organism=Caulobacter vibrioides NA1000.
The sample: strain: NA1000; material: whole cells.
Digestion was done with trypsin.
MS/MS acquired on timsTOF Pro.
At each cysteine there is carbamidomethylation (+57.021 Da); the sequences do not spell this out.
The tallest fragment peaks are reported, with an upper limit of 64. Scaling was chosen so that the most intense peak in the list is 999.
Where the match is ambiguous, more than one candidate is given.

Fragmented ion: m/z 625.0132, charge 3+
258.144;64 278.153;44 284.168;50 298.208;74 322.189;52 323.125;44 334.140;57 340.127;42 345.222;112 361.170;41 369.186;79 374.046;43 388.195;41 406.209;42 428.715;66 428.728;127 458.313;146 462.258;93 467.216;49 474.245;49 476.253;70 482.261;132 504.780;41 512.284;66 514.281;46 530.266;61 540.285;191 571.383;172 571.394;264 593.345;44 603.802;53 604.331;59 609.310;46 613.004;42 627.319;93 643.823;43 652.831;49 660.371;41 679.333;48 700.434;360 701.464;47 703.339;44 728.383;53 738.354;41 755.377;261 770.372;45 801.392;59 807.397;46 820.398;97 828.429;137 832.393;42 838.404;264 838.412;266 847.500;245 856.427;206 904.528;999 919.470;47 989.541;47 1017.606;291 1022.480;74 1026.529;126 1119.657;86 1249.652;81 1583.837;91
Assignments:
- y8, 904.53
- y6, 700.43
- y9, 1017.61
- b8-H2O, 838.41
- y5, 571.39
- b7, 755.38
- y7, 847.50
- b8, 856.43
- b5, 540.29
- y4, 458.31
- a8, 828.43
- b10, 1026.53
- y3, 345.22
- b6, 627.32
- b7-H2O 2+, 369.19
- b9-H2O 2+, 476.25
- b8 2+, 428.72
- internal GFE, 334.14
- b6-H2O, 609.31
- b7-NH3, 738.35
Call: RQPTGSQTLGFELLAVR (99%)
Calculated monoisotopic mass: 1872.0217 Da
Share of listed intensity explained: 59%
Source protein: PaaI-family thioesterase (CCNA_02188, A0A0H3C978)
Protein positions: 26-42
Neutral mass: 1872.018 Da
Order not shown by the fragments: R1-G5, A15-R17